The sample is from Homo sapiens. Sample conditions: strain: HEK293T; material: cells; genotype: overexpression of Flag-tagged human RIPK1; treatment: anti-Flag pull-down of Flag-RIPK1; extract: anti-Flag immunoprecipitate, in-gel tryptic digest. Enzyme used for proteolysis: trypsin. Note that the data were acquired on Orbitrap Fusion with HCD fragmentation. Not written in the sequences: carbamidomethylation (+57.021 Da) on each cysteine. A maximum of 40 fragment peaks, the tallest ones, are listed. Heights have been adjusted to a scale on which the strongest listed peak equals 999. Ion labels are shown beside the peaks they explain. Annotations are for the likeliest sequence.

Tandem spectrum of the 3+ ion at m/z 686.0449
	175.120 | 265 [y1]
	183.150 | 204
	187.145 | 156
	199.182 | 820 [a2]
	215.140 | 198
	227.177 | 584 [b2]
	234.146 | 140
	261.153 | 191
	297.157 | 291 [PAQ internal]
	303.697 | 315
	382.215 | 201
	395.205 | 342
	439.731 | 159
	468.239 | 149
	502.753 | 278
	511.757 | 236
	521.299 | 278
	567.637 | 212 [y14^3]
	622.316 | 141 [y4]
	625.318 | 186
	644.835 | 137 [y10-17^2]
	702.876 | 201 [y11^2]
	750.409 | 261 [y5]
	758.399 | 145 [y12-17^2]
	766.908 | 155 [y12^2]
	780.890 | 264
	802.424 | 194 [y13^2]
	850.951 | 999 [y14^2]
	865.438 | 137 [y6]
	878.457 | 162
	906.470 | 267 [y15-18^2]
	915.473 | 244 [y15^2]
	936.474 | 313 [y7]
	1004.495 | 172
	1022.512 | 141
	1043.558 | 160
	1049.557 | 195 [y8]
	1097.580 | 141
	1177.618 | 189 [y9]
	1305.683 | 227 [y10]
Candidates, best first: {"LLEPAQVQQLADKYHFR": "99%"}
Mods: none
Chemical formula: C94H146N26O26
Share of listed intensity explained: 59%
Bond coverage: 13 of 16
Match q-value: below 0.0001
Taxon: Homo sapiens
Neutral mass: 2055.113 Da